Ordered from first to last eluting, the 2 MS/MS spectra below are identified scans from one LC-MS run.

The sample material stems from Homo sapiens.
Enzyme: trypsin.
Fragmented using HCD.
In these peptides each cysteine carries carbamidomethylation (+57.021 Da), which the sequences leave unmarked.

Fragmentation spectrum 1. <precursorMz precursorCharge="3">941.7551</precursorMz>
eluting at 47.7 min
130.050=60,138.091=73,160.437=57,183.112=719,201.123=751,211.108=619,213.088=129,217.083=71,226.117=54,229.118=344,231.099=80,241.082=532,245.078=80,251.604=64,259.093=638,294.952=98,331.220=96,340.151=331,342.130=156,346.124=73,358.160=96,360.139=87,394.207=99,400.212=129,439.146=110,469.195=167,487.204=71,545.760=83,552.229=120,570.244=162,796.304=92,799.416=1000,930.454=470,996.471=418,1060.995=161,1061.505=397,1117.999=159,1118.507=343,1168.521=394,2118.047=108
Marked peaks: 331.22 y2, 799.42 y6, 400.21 y6++, 1061.51 y8, 930.45 y15++, 1118.00 y18++, 1168.52 y19++, 229.12 b2, 358.16 b3, 487.20 b4, 211.11 b2-H2O, 340.15 b3-H2O, 469.20 b4-H2O, 570.24 b5-H2O, 201.12 a2, 213.09 internal-DP, 217.08 internal-TD, 231.10 internal-ET, 241.08 internal-EE-H2O, 245.08 internal-DE, 259.09 internal-EE, 342.13 internal-EET-H2O, 346.12 internal-ETD, 360.14 internal-EET, 1118.51 y18++ iso1
First choice: EVEETDEMDQVELVDFDPNQERR isolated at M+1
Certainty: 0.90
Competing matches: none in contention
Chemical formula: C116H180N32O48S
Share of listed intensity explained: 76%
From protein: DnaJ homolog subfamily A member 1 (DNAJA1, P31689)
Residues: 351-373
Neutral mass: 2822.243 Da (M+1 peak)
Order not fixed by the main ion series: E1-V2, D6-M8, D9-D15, F16-D17, P18-E21

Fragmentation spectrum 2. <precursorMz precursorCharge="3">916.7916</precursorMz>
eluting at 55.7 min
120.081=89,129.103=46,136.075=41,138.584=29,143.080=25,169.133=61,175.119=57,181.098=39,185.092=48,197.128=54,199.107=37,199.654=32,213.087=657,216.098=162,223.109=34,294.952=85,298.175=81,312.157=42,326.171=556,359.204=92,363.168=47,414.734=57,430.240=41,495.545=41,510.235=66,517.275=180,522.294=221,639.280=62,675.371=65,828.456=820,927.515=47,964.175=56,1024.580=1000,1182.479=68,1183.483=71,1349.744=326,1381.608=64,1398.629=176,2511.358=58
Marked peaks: 175.12 y1, 359.20 y3, 430.24 y4, 517.28 y5, 828.46 y8, 414.73 y8++, 927.52 y9, 1024.58 y10, 1349.74 y13, 675.37 y13++, 216.10 b2, 363.17 b3, 510.24 b4, 639.28 b5, 1398.63 b13, 1182.48 b11-H2O, 1381.61 b13-NH3, 169.13 internal-VP-CO, 181.10 internal-PT-H2O, 185.09 internal-PS, 197.13 internal-VP, 199.11 internal-PT, 213.09 internal-PD, 298.18 internal-VPT, 312.16 internal-VPD, 326.17 internal-PDL, 522.29 internal-PDLPV, 120.08 F immonium, 1183.48 b11-H2O iso1
First choice: SQFFEQGSSDSVVPDLPVPTISAPSR isolated at M+1
Certainty: 0.90
Competing matches: none in contention
Chemical formula: C121H187N31O42
Share of listed intensity explained: 92%
From protein: LIM domain only protein 7 (LMO7, Q8WWI1)
Residues: 1197-1222
Neutral mass: 2747.353 Da (M+1 peak)
Order not fixed by the main ion series: S1-Q2, Q6-V13, P14-L16, P19-I21, P24-S25